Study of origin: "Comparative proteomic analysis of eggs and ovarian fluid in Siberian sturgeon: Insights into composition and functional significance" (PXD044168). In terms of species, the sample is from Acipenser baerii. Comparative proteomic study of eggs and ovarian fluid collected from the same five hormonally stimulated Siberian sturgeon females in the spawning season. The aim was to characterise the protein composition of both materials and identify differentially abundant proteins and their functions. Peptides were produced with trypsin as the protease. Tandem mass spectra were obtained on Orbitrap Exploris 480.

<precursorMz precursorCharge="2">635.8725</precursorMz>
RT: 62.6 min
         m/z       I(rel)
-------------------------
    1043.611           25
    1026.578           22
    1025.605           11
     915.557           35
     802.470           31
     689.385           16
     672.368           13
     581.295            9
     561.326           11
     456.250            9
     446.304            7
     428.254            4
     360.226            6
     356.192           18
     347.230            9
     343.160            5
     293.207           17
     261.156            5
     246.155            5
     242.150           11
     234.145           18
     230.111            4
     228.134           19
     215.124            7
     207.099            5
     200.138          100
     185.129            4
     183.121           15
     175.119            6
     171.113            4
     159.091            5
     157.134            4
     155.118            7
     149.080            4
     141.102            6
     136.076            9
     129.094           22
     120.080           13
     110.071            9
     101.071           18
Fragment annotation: 101.07 immonium Q, 200.14 a2, 228.13 b2, 234.15 y2, 242.15 int IQ, 343.16 int QDV, 347.23 y3, 356.19 b3, 446.30 y4, 456.25 int LQDV, 561.33 y5, 689.39 y6, 802.47 y7, 915.56 y8, 1025.61 y9-H2O, 1026.58 y9-NH3, 1043.61 y9
Hits:
1) NIQLLQDVISK	very strong, 99%
Elemental formula: C56H99N15O18
Theoretical neutral mass: 1269.7293 Da
Cleavages seen: 8 of 10
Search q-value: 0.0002
Protein: Hsp90 co-chaperone Cdc37 (cdc37, A0AAD8FTX9)